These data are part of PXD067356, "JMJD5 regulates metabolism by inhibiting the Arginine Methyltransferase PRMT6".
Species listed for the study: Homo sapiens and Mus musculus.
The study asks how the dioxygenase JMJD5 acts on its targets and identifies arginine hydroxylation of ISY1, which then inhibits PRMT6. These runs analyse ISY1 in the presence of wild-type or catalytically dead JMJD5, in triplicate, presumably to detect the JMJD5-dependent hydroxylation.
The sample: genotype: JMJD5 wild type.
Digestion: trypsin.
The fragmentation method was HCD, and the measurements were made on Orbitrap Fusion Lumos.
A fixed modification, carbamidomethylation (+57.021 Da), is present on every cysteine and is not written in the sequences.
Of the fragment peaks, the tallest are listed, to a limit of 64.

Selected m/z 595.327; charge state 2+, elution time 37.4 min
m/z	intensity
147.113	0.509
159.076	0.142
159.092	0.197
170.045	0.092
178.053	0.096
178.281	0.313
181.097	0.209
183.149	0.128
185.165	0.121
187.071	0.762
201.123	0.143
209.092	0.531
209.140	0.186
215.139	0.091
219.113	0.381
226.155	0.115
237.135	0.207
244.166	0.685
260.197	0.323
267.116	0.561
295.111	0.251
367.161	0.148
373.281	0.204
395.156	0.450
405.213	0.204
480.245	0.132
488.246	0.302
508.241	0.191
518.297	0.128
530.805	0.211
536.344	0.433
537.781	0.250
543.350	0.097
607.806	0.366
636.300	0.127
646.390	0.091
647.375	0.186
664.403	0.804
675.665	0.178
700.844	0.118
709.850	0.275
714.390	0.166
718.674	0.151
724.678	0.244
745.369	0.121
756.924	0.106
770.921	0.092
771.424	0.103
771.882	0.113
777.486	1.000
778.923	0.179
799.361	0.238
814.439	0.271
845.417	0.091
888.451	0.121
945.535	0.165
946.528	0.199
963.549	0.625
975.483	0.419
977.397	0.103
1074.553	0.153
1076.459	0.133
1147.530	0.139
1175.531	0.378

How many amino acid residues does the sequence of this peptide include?
10 residues in total.

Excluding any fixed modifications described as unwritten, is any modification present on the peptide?
Nope.

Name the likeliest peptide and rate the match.
EPGEIQYLIK
Est. probability: 99%

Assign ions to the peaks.
y1 at 147.113; b2-18 at 209.092; y2 at 260.197; y3 at 373.281; b4-18 at 395.156; int IQY at 405.213; b5-18 at 508.241; int IQYL at 518.297; y9^2 at 530.805; y4 at 536.344; b6-18 at 636.300; y5-17 at 647.375; y5 at 664.403; y6 at 777.486; b7-18 at 799.361; y8-18 at 945.535; y8-17 at 946.528; y8 at 963.549

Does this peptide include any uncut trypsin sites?
Missed cleavages: none.

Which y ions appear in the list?
y1, y2, y3, y4, y5, y6, y8 and y9.

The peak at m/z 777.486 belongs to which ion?
The peak at m/z 777.486 is assigned to y6, which represents the last 6 residues (IQYLIK), charge 1+.

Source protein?
Chromodomain-helicase-DNA-binding protein 1 (CHD1, O14646, Homo sapiens), residues 312 to 321.